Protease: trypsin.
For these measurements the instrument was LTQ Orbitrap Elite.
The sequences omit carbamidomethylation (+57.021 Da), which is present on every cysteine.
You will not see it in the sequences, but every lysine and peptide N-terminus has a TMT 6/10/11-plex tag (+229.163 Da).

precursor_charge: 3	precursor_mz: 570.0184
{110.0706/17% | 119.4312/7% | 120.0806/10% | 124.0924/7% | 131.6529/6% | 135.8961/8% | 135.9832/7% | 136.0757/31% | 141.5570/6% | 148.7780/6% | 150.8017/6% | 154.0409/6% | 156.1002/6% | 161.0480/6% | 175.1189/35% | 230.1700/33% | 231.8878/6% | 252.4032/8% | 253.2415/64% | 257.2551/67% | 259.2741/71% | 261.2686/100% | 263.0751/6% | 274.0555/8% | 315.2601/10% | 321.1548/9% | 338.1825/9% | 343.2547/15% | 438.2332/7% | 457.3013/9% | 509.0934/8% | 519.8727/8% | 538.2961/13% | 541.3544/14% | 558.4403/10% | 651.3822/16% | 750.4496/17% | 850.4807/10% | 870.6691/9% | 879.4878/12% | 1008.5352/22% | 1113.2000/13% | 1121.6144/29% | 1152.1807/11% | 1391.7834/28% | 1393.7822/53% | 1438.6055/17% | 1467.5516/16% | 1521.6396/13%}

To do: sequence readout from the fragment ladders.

The precursor ion (m/z 570.0184, charge 3+) has a neutral mass of 1707.033 Da.

y series, C-terminal end first, starting from the mass of water plus a proton (19.018):
y1 175.1189: +156.1011 = R
y2 338.1825: +163.0636 = Y
y4 538.2961: +200.1136 = a gap (could be L/I + S, or T + V, in either order)
y5 651.3822: +113.0861 = L/I
y6 750.4496: +99.0674 = V
y7 879.4878: +129.0382 = E
y8 1008.5352: +129.0474 = E
y9 1121.6144: +113.0792 = L/I
Subtract the last y ion from the whole peptide (MH+): 586.43 = K(+229.16) with the terminal +229.16

These steps get as far as KLEEVL(200.1136 Da)YR, leaving the gaps open. L stands for leucine or isoleucine, which have the same mass.

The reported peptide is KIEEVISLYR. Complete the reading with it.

200.1136: SL, 200.116 by calculation
Total: 1707.034 Da calculated, 1707.033 Da from the precursor.

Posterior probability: 0.99
Peak labels:
ion	m/z
y1	175.1189
y2	338.1825
y4	538.2961
y5	651.3822
y6	750.4496
y7	879.4878
y8	1008.5352
y9	1121.6144
y2-17	321.1548
immonium Y	136.0757
tag ion	230.1700